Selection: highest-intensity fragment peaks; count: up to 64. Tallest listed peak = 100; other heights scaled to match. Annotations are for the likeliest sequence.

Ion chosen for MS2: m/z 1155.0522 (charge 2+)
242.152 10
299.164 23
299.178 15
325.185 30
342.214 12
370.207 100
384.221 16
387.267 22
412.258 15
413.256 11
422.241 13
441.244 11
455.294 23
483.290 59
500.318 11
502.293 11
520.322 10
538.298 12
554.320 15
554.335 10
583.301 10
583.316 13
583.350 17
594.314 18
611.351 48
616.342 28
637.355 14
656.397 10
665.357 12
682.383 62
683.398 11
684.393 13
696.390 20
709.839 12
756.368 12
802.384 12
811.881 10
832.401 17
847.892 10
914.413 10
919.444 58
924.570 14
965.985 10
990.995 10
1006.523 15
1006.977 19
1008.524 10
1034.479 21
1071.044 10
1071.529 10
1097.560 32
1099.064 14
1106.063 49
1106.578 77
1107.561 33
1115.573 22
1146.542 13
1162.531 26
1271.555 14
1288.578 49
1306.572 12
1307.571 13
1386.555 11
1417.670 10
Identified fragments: 387.267 [y(3)+], 502.293 [y(4)+], 616.342 [y(5)+], 832.401 [y(7)+], 919.444 [y(8)+], 1034.479 [y(9)+], 1162.531 [y(10)+], 1386.555 [y(12)+], 370.207 [b(5)+], 483.290 [b(6)+], 611.351 [b(7)+], 682.383 [b(8)+], 1288.578 [y(12)-H3PO4+], 1006.523 [y(19)-H3PO4++], 594.314 [b(7)-NH3+], 665.357 [b(8)-NH3+], 342.214 [a(5)+], 455.294 [a(6)+], 583.350 [a(7)+], 1106.063 [parent-H3PO4++], 1146.542 [parent-NH3++], 384.221 [internal-ALQA]
Interpretation: AGAVALQALKGS(ph)QDSSENDLVR
Match confidence: 99%
Theoretical neutral mass: 2308.1060 Da; Mass error: -7.0 ppm; Backbone bonds with an ion: 12 of 21; Protein match: Villin-like protein (VILL, O15195); Protein positions: 751-772; Protein's organism: Homo sapiens; Precursor neutral mass: 2308.090 Da

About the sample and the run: The specimen is from Homo sapiens. The proteins underwent trypsin digestion. Measured on autoflex.